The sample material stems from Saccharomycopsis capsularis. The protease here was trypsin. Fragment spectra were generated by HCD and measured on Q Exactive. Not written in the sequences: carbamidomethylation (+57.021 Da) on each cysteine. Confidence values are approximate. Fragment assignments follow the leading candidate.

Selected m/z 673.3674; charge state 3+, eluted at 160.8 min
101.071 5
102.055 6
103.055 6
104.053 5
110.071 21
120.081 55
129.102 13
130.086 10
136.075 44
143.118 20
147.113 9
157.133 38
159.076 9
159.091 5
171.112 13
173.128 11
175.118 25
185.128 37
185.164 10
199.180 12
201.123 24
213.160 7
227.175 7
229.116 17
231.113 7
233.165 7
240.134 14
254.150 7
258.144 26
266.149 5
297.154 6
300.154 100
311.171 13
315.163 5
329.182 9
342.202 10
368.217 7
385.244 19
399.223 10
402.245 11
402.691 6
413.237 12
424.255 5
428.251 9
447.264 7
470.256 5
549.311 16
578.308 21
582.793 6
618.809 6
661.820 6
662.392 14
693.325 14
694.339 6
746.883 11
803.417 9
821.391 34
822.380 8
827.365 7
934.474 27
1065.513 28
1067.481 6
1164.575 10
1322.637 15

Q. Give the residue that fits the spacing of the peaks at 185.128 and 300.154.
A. The difference is 115.026, which corresponds to aspartate (D), residue mass 115.027.

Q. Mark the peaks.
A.
101.07	immonium Q
104.05	immonium M
143.12	int IG-CO
157.13	a2+
159.08	int SA
171.11	int IG
173.13	int IS-CO
175.12	y1+
185.13	b2+
199.18	int LI-CO
201.12	int IS
227.18	int LI
229.12	int DL
231.11	int VM
240.13	int GIS-H2O
258.14	int GIS
300.15	b3+
329.18	int GISA
342.20	int DLI
385.24	a4+
399.22	int DLIG
402.69	y7-NH3++
413.24	b4+
447.26	y4+
578.31	y5+
582.79	y10++
661.82	y12++
693.33	y6+
746.88	y14++
803.42	y15++
821.39	y7+
934.47	y8+
1065.51	y9+
1164.58	y10+
1322.64	y12+

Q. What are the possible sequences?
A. IADLIGISAVMIQDMSGKR
Confidence: confident

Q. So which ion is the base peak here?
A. That peak, m/z 300.154, is b3+: the first 3 residues (IAD), charge 1+.

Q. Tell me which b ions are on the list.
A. b2, b3 and b4.

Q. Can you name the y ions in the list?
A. y1, y4, y5, y6, y7, y8, y9, y10, y12, y14 and y15.